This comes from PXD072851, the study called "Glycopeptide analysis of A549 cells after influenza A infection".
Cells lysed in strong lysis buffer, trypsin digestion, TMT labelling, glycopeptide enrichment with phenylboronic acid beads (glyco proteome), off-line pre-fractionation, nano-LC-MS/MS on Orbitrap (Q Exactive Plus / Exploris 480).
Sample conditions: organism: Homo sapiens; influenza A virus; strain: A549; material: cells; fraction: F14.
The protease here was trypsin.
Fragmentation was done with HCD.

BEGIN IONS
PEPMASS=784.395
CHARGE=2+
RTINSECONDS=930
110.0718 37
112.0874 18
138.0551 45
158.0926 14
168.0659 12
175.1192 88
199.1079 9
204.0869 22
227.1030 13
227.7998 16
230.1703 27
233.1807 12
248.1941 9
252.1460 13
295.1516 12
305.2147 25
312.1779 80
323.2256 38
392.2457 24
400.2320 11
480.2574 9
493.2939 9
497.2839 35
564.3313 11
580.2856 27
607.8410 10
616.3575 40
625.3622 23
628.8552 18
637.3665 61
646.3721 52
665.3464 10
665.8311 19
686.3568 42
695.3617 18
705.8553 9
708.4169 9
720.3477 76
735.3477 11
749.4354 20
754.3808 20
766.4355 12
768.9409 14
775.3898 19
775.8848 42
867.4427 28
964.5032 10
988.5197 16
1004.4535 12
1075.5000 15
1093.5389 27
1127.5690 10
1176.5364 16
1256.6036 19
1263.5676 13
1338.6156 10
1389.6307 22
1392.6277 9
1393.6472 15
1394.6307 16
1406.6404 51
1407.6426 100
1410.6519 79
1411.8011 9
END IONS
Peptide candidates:
1. (+304.21)-STAGASGGAYEHR, probability 99%
Formula: C59[13C]7H103N19[15N]2O23
Matched intensity: 28%
Cleavages seen: 7 of 12
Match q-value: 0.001
Measured neutral mass: 1566.775 Da
Cleavage: one end was not made by the enzyme
Stretches of unproven order: G4-A9
Fragment annotation: 175.1192 y1 +R | 312.1779 y2 +H | 1004.4535 y10 | 1075.5000 y11 +A | 1176.5364 y12 +T | 392.2457 b1 +(+304.21)-S | 493.2939 b2 +T | 564.3313 b3 +A | 964.5032 b9 | 1127.5690 b10 +Y | 1256.6036 b11 +E | 158.0926 y1-NH3 | 295.1516 y2-NH3 | 775.3898 prec-H2O^2 | 775.8848 prec-NH3^2 | 110.0718 H immonium | 112.0874 R-NH3 immonium | 305.2147 tag ion